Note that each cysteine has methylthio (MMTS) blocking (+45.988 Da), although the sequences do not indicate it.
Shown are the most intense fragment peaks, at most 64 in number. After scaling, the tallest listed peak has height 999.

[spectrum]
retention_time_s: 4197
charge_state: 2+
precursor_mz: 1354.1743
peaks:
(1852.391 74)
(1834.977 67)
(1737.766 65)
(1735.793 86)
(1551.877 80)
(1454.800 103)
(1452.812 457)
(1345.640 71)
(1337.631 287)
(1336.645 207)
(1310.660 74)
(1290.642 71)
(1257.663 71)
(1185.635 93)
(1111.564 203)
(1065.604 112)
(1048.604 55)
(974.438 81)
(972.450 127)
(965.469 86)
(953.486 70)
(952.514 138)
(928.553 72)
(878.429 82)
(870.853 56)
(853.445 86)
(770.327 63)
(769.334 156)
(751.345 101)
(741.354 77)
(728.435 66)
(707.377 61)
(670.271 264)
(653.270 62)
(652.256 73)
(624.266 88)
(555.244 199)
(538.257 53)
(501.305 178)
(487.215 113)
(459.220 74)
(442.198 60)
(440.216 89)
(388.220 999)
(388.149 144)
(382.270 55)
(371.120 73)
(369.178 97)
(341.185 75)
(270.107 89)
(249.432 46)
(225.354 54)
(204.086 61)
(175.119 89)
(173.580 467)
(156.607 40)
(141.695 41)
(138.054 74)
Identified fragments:
388.220 y4+
501.305 y5+
728.435 y7+
928.553 y9+
1185.635 y11+
1452.812 y14+
1551.877 y15+
388.149 b4+
487.215 b5+
1834.977 y18-H2O+
371.120 b4-NH3+
624.266 b7-NH3+
459.220 a5+
270.107 PGD internal
369.178 DVPG internal
440.216 PGDVA internal
555.244 PGDVAD internal
Assignment: ANSDVPGDVADDVPVAQETVQVIPGSK
Estimated confidence: 0.90
Other possibilities: -
Molecular formula: C115H187N31O44; Share of listed intensity explained: 42%; Bonds covered: 9 of 26; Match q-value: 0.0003; Organism: Mus musculus; Measured neutral mass: 2706.334 Da; Residues whose order the peaks leave open: A1-D4, P6-D12, P14-A16, Q17-E18, T19-V20, Q21-V22, P24-K27

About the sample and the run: The sample originates from Mus musculus. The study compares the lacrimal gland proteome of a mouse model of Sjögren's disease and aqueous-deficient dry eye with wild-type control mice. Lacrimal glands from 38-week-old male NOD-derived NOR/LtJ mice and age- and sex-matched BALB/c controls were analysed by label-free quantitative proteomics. Sample conditions: material: lacrimal gland; strain: BALB/c; health: healthy control; time: 38 weeks of age; extract: urea lysate, S-Trap tryptic digest. The digesting enzyme was trypsin. The measurements used Orbitrap Fusion ETD as the mass spectrometer and HCD for fragmentation.